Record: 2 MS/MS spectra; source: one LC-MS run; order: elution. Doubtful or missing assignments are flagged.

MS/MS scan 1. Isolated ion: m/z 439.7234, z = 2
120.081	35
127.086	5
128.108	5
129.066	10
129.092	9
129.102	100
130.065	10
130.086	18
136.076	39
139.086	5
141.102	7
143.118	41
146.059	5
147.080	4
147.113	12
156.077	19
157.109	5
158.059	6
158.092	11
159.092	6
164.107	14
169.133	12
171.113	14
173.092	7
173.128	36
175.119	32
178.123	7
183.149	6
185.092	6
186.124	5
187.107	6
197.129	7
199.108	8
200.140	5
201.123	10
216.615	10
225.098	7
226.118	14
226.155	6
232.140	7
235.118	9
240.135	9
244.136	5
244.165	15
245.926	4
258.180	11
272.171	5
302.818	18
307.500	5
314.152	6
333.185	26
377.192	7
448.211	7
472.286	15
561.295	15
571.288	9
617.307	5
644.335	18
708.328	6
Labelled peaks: a2 at 143.118, y1-NH3 at 158.092, b2 at 171.113, y1 at 175.119, y2 at 232.140, y3 at 333.185, y4 at 448.211, y5 at 561.295, y6-CH4SO at 644.335, y6 at 708.328
Match: GIM[+15.9949]IDTGR (prob. 0.80); GIM[+15.9949]LDTGR (prob. 0.10)
Mass alone cannot separate the I and L versions.

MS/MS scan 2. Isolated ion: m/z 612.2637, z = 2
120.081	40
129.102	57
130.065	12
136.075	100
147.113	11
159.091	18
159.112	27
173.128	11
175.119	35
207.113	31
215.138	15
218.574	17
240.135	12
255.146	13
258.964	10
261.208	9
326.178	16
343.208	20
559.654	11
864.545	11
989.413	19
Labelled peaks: nothing assigned
Match: none found

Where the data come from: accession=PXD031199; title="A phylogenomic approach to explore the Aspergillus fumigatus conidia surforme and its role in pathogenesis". The sample: material: conidial surface peptides (trypsin shaving); medium: potato dextrose agar. For digestion, trypsin was used. Tandem mass spectra were obtained on Q Exactive HF.